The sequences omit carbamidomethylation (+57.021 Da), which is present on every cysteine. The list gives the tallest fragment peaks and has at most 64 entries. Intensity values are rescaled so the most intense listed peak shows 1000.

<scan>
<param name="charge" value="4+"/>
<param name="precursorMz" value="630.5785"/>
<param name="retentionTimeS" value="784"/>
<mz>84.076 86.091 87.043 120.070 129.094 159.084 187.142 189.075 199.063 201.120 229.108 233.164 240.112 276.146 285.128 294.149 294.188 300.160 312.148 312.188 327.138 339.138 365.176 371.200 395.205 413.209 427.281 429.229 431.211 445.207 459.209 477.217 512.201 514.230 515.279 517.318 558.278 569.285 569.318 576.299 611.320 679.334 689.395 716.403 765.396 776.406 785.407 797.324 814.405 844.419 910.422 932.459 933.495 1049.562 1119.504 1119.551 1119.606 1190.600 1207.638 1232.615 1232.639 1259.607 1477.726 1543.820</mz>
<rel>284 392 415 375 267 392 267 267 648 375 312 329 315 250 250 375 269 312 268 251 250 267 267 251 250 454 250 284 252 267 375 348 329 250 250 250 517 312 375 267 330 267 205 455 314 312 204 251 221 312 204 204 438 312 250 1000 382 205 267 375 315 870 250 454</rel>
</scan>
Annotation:
ion	m/z
y3 +HEK	413.209
y9	933.495
y10 +W	1119.551
y11 +L	1232.639
y14 +PTI	1543.820
y14^3	515.279
b5	576.299
b6 +I	689.395
y3-H2O	395.205
y5-H2O^2	276.146
a2	233.164
Best match: LFSEVIESAPTILWN[Ammonia-loss]GPLGVHEK
Confidence: very low
Runners-up: LFSEVIESAPTIIWN[Ammonia-loss]GPLGVHEK (very low)
The I/L forms fit the peaks equally well.
Measured neutral mass: 2518.285 Da

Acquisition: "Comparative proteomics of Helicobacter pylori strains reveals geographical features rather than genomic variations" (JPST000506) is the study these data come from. Recorded for this sample: organism: Helicobacter pylori. Cleaved with trypsin.